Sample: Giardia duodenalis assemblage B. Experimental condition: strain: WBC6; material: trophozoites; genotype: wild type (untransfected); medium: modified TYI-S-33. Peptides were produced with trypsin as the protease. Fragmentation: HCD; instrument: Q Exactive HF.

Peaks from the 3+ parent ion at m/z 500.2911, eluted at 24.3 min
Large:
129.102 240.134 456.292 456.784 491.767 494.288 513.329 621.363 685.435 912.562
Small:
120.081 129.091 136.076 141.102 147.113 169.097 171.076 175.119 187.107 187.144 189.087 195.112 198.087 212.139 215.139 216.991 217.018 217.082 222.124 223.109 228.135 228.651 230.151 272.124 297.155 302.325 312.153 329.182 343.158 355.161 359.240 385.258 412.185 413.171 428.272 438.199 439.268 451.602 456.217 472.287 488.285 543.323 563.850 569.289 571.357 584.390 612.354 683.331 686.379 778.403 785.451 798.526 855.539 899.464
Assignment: EKDTLGGITKPAIR
Reliability: 0.99
Mods: none | Monoisotopic mass: 1497.8515 Da | Precursor error: -0.0 ppm | Matched intensity: 56% | Bonds covered: 11 of 13 | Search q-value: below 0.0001 | From protein: Histone H4 (QR46_4848, A0A132NMD7) | Order taken from the database: E1-K2, A12-I13
Peak assignments:
mz,ion
141.10,int PA-CO
169.10,int PA
175.12,y1
187.14,int TL-CO
189.09,int DT-CO
215.14,int TL
217.08,int DT
228.14,int LGG
228.65,y4^2+
230.15,a2
240.13,b2-H2O
329.18,int TLGG
355.16,b3-H2O
359.24,y3
428.27,y8^2+
439.27,y4-NH3
456.29,y4
456.78,y9^2+
494.29,p-H2O^3+
513.33,y10^2+
563.85,y11^2+
569.29,b5-H2O
584.39,y5
612.35,y12-H2O^2+
621.36,y12^2+
683.33,b7-H2O
685.44,y6
798.53,y7
855.54,y8
912.56,y9